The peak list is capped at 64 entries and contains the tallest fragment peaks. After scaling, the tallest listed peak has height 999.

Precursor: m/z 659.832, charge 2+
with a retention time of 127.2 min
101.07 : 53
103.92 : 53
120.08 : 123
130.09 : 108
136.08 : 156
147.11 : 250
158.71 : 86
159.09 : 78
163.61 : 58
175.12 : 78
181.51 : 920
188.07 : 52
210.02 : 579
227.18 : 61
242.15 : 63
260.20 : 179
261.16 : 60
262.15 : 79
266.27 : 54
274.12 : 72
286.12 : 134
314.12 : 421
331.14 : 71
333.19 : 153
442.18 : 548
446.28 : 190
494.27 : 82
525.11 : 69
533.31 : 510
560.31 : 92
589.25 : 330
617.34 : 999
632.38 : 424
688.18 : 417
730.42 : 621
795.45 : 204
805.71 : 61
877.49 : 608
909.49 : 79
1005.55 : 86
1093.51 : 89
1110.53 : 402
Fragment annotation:
175.12,y1
262.15,y2
333.19,y3
446.28,y4
560.31,y5
617.34,y6
730.42,y7
877.49,y8
1005.55,y9
314.12,b3
442.18,b4
589.25,b5
494.27,y9-H2O++
286.12,a3
242.15,internal LQ
261.16,internal FL
101.07,immonium Q
120.08,immonium F
Top candidate: C[+39.9949]GLQFLGNIASR
Reliability: more likely than not, 70%
Runners-up: something else [less likely, 30%]

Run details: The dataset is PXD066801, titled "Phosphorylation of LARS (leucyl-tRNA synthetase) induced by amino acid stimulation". The biological source of the sample is Homo sapiens. Sample details: strain: HEK293T; material: cells; genotype: overexpression of FLAG-tagged LARS; extract: anti-FLAG affinity purification, in-gel digest of LARS band. Proteolytic enzyme: trypsin. MS/MS acquired on Orbitrap Eclipse.